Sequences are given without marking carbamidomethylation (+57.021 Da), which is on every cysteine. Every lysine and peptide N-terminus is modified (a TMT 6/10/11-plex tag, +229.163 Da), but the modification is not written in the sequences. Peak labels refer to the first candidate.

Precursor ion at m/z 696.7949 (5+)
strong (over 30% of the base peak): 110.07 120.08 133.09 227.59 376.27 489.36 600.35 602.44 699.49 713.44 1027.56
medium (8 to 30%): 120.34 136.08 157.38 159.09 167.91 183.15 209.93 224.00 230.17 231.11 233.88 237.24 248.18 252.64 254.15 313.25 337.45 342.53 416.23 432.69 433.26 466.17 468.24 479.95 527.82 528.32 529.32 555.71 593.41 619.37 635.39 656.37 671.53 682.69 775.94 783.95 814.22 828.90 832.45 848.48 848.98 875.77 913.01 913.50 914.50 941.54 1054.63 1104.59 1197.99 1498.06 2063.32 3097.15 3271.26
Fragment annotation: 376.27 (y1 +K); 489.36 (y2 +L); 602.44 (y3 +L); 699.49 (y4 +P); 416.23 (b2 +AD); 529.32 (b3 +I); 600.35 (b4 +A); 713.44 (b5 +L); 941.54 (b7 +VE); 1054.63 (b8 +L); 783.95 (b12++); 848.48 (b13++ +E); 913.01 (b14++ +E); 254.15 (internal-PGV); 468.24 (internal-PGVVD); 110.07 (imm H); 120.08 (imm F); 136.08 (imm Y); 230.17 (tag ion); 848.98 (b13++ isotope)
Proposed peptide: ADIALVELLYHVEELDPGVVDNFPLLK
Chance of being right: 0.99
Formula: C157[13C]8H261N33[15N]2O46
Monoisotopic mass: 3478.9369 Da
Mass error: +0.3 ppm
Intensity explained: 49%
Bond coverage: 13 of 26
From protein: Glutathione S-transferase A3 (Gsta3, P30115)
Protein's organism: Mus musculus
Stretches of unproven order: A1-D2, V6-E7, L9-V12, L15-F23

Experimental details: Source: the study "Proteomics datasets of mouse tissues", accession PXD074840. The specimen is from Mus musculus. Sample details: strain: C57BL/6N; sex: male and female mixed in TMT set. Digestion enzyme: trypsin. MS/MS on Orbitrap Exploris 240, fragmentation by HCD.